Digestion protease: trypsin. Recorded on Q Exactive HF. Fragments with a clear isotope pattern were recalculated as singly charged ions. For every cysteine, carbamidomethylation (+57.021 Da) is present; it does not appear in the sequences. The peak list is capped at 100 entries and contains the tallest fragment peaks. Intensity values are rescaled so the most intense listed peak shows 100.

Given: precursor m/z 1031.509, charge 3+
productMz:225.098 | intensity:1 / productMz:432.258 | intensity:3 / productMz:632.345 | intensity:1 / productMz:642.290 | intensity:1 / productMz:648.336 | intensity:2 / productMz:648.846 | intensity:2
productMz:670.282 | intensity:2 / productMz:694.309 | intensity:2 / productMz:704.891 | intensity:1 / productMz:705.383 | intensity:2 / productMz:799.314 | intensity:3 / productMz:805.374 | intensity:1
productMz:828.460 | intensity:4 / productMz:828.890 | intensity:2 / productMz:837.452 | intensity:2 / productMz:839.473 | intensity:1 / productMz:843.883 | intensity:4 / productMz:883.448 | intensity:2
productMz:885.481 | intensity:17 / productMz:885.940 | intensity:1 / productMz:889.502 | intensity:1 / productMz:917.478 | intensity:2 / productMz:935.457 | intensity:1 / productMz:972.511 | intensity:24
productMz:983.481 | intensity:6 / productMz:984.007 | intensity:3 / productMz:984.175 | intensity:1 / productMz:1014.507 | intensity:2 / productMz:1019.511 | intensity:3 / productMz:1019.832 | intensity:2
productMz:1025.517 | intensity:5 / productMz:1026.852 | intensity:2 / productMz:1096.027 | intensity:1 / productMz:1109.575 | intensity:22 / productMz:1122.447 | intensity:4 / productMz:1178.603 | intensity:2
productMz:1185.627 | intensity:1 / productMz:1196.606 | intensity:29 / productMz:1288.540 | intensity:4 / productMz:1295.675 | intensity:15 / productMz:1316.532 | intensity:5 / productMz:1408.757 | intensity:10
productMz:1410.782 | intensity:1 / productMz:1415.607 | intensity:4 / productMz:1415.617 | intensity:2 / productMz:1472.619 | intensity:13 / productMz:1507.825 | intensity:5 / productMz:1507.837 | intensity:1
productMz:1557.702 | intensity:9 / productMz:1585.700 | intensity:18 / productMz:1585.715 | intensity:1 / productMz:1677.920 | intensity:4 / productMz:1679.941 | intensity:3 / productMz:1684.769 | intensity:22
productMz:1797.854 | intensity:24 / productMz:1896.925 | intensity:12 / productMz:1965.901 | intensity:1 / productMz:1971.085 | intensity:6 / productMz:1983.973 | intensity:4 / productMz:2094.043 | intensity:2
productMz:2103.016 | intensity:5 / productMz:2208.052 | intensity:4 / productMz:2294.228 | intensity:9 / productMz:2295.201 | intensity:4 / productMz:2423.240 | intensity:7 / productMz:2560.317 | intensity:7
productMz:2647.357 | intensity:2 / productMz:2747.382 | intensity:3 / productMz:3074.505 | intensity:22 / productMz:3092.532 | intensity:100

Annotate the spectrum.
432.258 -> y(4), 632.345 -> y(6) +AE, 828.460 -> y(8) +PV, 885.481 -> y(9) +G, 972.511 -> y(10) +S, 1109.575 -> y(11) +H, 1196.606 -> y(12) +S, 1295.675 -> y(13) +V, 648.336 -> y(13)(2+), 1408.757 -> y(14) +L, 704.891 -> y(14)(2+), 1507.825 -> y(15) +V, 1677.920 -> y(17) +GI, 839.473 -> y(17)(2+), 1971.085 -> y(20) +GHV, 2294.228 -> y(23) +GHE, 2423.240 -> y(24) +E, 2560.317 -> y(25) +H, 2647.357 -> y(26) +S, 670.282 -> b(7), 799.314 -> b(8) +E, 1122.447 -> b(11) +GHE, 1316.532 -> b(13) +GH, 1415.607 -> b(14) +V, 1472.619 -> b(15) +G, 1585.700 -> b(16) +I, 1684.769 -> b(17) +V, 1797.854 -> b(18) +L, 1896.925 -> b(19) +V, 1983.973 -> b(20) +S, 2208.052 -> b(22) +HS, 1178.603 -> y(12)-H2O, 983.481 -> b(20)-H2O(2+), 2103.016 -> b(21)-H2O, 642.290 -> a(7), 1288.540 -> a(13), 1557.702 -> a(16), 1025.517 -> precursor-H2O(3+), 3092.532 -> precursor, 225.098 -> internal SH

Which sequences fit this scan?
1) SGAETSHEGHEGHVGIVLVSHSGPVAESVAR	high

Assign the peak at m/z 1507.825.
The peak at m/z 1507.825 is assigned to y(15), which represents the last 15 residues (VLVSHSGPVAESVAR), charge 1+.

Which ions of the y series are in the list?
y4, y6, y8, y9, y10, y11, y12, y13, y14, y15, y17, y20, y23, y24, y25 and y26.

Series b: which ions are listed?
b7, b8, b11, b13, b14, b15, b16, b17, b18, b19, b20 and b22.